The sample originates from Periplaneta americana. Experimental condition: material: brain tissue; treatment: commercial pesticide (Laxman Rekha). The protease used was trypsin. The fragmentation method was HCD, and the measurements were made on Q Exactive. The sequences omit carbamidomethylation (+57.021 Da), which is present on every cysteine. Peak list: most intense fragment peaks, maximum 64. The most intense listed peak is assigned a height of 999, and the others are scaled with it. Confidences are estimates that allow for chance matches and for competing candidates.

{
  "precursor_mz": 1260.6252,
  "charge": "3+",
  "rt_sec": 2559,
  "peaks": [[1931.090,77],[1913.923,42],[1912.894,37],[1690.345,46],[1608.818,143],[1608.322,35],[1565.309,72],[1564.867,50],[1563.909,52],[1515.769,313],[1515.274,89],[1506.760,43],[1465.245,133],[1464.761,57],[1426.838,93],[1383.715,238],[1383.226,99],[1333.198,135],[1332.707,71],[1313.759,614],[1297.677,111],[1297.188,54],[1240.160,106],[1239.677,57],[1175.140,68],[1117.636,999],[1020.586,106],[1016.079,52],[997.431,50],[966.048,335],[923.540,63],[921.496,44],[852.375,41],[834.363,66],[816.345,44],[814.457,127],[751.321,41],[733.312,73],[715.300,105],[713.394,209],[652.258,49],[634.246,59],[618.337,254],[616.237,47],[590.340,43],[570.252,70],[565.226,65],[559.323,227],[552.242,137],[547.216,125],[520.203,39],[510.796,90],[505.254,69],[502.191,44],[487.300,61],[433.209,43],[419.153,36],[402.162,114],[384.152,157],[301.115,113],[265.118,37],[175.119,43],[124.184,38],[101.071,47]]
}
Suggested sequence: DGQTYSVTYTADEN[Deamidated]GFVPQAAHLPVPPPIPEAIQR (0.80)
Measured neutral mass: 3778.854 Da
Peaks accounted for:
| m/z | ion |
|---|---|
| 175.119 | y1 |
| 487.300 | y4 |
| 713.394 | y6 |
| 923.540 | y8 |
| 1020.586 | y9 |
| 510.796 | y9++ |
| 1117.636 | y10 |
| 559.323 | y10++ |
| 1313.759 | y12 |
| 1426.838 | y13 |
| 1563.909 | y14 |
| 1931.090 | y18 |
| 966.048 | y18++ |
| 1175.140 | y22++ |
| 1332.707 | y25++ |
| 1383.226 | y26++ |
| 1464.761 | y27++ |
| 1515.274 | y28++ |
| 1608.322 | y30++ |
| 301.115 | b3 |
| 402.162 | b4 |
| 565.226 | b5 |
| 652.258 | b6 |
| 751.321 | b7 |
| 852.375 | b8 |
| 1506.760 | y28-NH3++ |
| 384.152 | b4-H2O |
| 547.216 | b5-H2O |
| 634.246 | b6-H2O |
| 733.312 | b7-H2O |
| 834.363 | b8-H2O |
| 997.431 | b9-H2O |
| 265.118 | int. TY |
| 505.254 | int. PQAAH |
| 618.337 | int. PQAAHL |
| 101.071 | Imm-Q |
| 1333.198 | y25++ 13C |